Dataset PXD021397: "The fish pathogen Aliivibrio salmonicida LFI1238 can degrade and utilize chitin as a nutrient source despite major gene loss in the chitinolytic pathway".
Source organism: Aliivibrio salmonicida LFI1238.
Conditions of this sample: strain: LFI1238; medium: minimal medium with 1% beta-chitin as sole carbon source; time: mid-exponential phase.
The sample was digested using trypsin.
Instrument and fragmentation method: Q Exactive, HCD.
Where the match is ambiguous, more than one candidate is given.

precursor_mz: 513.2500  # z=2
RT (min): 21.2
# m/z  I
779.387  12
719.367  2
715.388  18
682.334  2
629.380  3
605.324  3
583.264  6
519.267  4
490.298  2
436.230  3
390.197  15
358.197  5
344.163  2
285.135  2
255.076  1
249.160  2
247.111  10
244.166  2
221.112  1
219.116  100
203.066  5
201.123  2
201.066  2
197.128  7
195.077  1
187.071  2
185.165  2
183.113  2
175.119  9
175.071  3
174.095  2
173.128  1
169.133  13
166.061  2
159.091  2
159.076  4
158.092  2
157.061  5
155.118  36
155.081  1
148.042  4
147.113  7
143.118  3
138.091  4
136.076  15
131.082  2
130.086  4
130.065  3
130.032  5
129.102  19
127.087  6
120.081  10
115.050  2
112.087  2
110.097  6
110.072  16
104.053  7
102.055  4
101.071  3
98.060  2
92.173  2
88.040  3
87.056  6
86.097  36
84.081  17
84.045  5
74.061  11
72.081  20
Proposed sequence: M[+15.9949]VPVM[+15.9949]FNR
Assignment confidence: 0.99
Monoisotopic mass: 1024.4834 Da; Precursor error: +2.0 ppm; Share of listed intensity explained: 45%; Cleavages seen: 5 of 7
Peak assignments: 72.081: Imm-V, 87.056: Imm-N, 104.053: Imm-M, 112.087: Imm-R-NH3, 120.081: Imm-F, 158.092: y1-NH3+, 175.119: y1+, 183.113: b2-CH4SO+, 219.116: a2+, 247.111: b2+, 344.163: b3+, 358.197: y6-CH4SO++, 390.197: y6++, 436.230: y3+, 519.267: y4-CH4SO+, 583.264: y4+, 682.334: y5+, 715.388: y6-CH4SO+, 779.387: y6+